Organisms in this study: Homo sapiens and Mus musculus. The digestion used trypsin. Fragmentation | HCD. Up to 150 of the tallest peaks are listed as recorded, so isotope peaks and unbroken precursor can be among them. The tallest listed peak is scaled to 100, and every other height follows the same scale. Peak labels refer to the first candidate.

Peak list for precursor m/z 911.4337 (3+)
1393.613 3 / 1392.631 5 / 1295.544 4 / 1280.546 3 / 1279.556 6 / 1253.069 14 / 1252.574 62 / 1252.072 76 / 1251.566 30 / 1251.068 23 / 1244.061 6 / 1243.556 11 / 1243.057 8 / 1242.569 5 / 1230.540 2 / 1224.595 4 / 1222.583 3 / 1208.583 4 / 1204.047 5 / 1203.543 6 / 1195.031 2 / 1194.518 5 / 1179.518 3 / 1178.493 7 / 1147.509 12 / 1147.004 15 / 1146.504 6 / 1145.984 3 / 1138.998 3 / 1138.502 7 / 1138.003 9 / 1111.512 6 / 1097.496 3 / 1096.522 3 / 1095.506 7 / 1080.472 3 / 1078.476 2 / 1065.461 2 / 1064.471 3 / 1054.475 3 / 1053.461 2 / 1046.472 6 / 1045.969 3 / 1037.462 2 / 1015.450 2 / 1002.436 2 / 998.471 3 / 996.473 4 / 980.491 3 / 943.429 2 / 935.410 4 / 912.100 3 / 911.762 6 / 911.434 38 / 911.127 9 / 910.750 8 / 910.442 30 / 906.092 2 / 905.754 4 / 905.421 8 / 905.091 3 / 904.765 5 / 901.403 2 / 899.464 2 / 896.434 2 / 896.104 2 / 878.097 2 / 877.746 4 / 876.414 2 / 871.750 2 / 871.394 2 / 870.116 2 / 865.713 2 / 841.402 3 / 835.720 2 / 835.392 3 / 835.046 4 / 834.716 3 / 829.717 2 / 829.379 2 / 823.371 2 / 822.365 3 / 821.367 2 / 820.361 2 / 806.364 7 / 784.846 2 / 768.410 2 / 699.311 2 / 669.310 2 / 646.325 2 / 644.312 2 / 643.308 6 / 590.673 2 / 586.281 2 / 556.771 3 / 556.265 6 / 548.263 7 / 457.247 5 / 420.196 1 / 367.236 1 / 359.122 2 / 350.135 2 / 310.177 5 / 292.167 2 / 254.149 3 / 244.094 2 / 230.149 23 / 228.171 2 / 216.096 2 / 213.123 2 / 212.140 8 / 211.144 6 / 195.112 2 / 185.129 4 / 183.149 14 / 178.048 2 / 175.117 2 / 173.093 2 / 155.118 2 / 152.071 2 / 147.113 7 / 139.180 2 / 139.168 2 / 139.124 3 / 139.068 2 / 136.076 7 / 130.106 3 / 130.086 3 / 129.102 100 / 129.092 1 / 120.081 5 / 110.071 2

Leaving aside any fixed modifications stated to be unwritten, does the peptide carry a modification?
Yes, this peptide has oxidation on W5.

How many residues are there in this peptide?
Number of residues: 22.

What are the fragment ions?
y1 +K = 147.113; y2 +Y = 310.177; y3 +F = 457.247; y4 +E = 586.281; y5 +G = 643.308; y6 +Y = 806.364; y7 +E = 935.410; y8 +E = 1064.471; y9 +N = 1178.493; y10 +T = 1279.556; y11 +I = 1392.631; y17++ = 1045.969; y18++ +W[Oxidation] = 1147.004; y19++ +I = 1203.543; y20++ +P = 1252.072; y20+++ = 835.046; y21+++ +K = 877.746; b2 +TK = 230.149; y1-H2O = 129.102; y1-NH3 = 130.086; y2-H2O = 292.167; y17-NH3++ = 1037.462; y18-H2O++ = 1138.003; b2-H2O = 212.140; b2-NH3 = 213.123; b10-NH3 = 1208.583; precursor-H2O+++ = 905.421; precursor+++ = 911.434; int(EYG) = 350.135; Imm-F = 120.081; Imm-Y = 136.076; y1-H2O 13C = 130.106; y5 13C = 644.312; precursor-H2O+++ 13C = 905.754; precursor-H2O+++ 13C2 = 906.092; precursor+++ 13C = 911.762; precursor+++ 13C2 = 912.100; y17++ 13C = 1046.472; y18-H2O++ 13C = 1138.502; y18-H2O++ 13C2 = 1138.998; y18++ 13C = 1147.509; y19++ 13C = 1204.047; y20++ 13C = 1252.574; y20++ 13C2 = 1253.069

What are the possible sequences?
{"TKPIW[Oxidation]TRNPDDITNEEYGEFYK": "85%"}